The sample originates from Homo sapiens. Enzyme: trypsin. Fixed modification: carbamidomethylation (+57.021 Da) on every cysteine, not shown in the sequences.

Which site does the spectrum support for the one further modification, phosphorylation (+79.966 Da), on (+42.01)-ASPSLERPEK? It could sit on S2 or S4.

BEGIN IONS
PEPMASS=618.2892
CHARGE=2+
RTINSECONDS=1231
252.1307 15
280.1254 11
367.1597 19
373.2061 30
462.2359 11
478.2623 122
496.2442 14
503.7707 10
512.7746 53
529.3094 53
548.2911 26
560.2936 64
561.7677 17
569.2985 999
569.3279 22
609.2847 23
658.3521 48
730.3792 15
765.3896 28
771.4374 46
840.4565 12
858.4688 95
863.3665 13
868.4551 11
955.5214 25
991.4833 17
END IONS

S2 is the modified position, so the peptide reads (+42.01)-AS(+79.97)PSLERPEK. What is seen for y8 2+ at 478.2623, y7 at 858.4688 and y8 at 955.5214 fits S2 and does not fit S4.

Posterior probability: 0.99
Annotation:
367.1597: b4-H3PO4
373.2061: y3
478.2623: y8 2+
496.2442: b9-H3PO4 2+
512.7746: y9-H3PO4 2+
529.3094: y4
561.7677: y9 2+
569.2985: precursor-H3PO4 2+
609.2847: precursor-H2O 2+
658.3521: y5
765.3896: b7-H3PO4
771.4374: y6
840.4565: y7-H2O
858.4688: y7
863.3665: b7
955.5214: y8
991.4833: b9-H3PO4